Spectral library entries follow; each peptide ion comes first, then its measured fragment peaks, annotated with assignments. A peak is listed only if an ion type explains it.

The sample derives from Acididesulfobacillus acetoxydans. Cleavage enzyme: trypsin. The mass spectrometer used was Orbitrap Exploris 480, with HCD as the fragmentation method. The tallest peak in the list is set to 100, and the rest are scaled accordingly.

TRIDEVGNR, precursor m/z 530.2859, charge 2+
• 112.088 -> 13 Imm-R-NH3
• 158.093 -> 17 y1-NH3
• 175.120 -> 57 y1
• 241.131 -> 52 b2-NH3
• 258.158 -> 17 b2
• 329.159 -> 13 y3-NH3
• 346.185 -> 15 y3
• 445.254 -> 54 y4
• 471.245 -> 16 y8-NH3++
• 479.758 -> 11 y8++
• 486.270 -> 69 b4
• 521.278 -> 60 precursor-H2O++
• 521.771 -> 100 precursor-NH3++
• 574.297 -> 53 y5
• 615.314 -> 56 b5
• 689.323 -> 47 y6
• 771.400 -> 22 b7
• 784.397 -> 13 y7-H2O
• 802.407 -> 100 y7
• 857.454 -> 9 a8
• 885.442 -> 29 b8
Estimated confidence: confident

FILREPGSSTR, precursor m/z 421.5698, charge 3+
• 102.056 -> 1 Imm-E
• 112.087 -> 2 Imm-R-NH3
• 120.081 -> 67 Imm-F
• 158.093 -> 2 y1-NH3
• 175.120 -> 9 y1
• 233.166 -> 23 a2
• 259.142 -> 2 y2-NH3
• 261.162 -> 2 b2
• 302.658 -> 2 y6++
• 363.199 -> 2 y3
• 399.239 -> 3 internal LRE
• 445.231 -> 7 y8++
• 450.232 -> 3 y4
• 492.769 -> 7 y9-H2O++
• 501.773 -> 100 y9++
• 507.256 -> 4 y5
• 549.311 -> 2 y10-H2O++
• 558.316 -> 31 y10++
• 604.308 -> 9 y6
• 659.391 -> 2 b5
• 733.358 -> 3 y7
Estimated confidence: confident

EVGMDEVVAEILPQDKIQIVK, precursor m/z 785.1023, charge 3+
• 102.056 -> 17 a1
• 104.053 -> 11 Imm-M
• 129.103 -> 49 y1-H2O
• 147.114 -> 14 y1
• 201.089 -> 10 internal AE
• 201.125 -> 99 a2
• 211.110 -> 18 b2-H2O
• 229.120 -> 20 b2
• 245.079 -> 10 internal DE
• 247.076 -> 9 internal MD
• 286.143 -> 17 b3
• 304.098 -> 17 internal GMD
• 344.149 -> 19 internal DEV
• 433.144 -> 9 internal GMDE
• 514.202 -> 21 b5-H2O
• 526.323 -> 10 y9-NH3++
• 534.826 -> 32 y9++
• 591.362 -> 13 y10++
• 712.427 -> 10 y12++
• 747.951 -> 24 y13++
• 797.488 -> 37 y14++
• 847.017 -> 23 y15++
• 911.545 -> 19 y16++
• 969.055 -> 41 y17++
• 1063.095 -> 39 y19++
• 1068.649 -> 100 y9
• 1181.739 -> 36 y10
• 1294.806 -> 18 y11
• 1423.850 -> 11 y12
• 1494.906 -> 11 y13
Estimated confidence: confident

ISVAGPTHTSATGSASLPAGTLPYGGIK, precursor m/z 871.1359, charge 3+
• 129.103 -> 5 y1-H2O
• 141.103 -> 6 internal PA-CO
• 147.114 -> 2 y1
• 169.097 -> 7 internal PA
• 201.125 -> 6 b2
• 226.120 -> 3 internal AGP
• 282.183 -> 8 b3-H2O
• 300.194 -> 3 b3
• 327.168 -> 4 internal AGPT
• 371.233 -> 3 b4
• 528.299 -> 5 y11-H2O++
• 537.306 -> 36 y5
• 581.792 -> 2 b13-H2O++
• 593.849 -> 3 y12++
• 625.314 -> 8 b14-H2O++
• 634.360 -> 29 y6
• 660.842 -> 7 b15-H2O++
• 704.349 -> 17 b16-H2O++
• 713.354 -> 3 b16++
• 747.451 -> 7 y7
• 760.897 -> 2 b17-H2O++
• 848.485 -> 4 y8
• 905.513 -> 23 y9
• 976.549 -> 12 y10
• 1022.530 -> 6 b11
• 1055.584 -> 5 y11-H2O
• 1073.605 -> 100 y11
• 1123.579 -> 4 b12
• 1249.643 -> 2 y27++
• 1273.735 -> 3 y13
• 1338.663 -> 3 b15
• 1407.690 -> 10 b16-H2O
• 1425.707 -> 7 b16
• 1520.781 -> 4 b17-H2O
• 1538.776 -> 8 b17
Estimated confidence: confident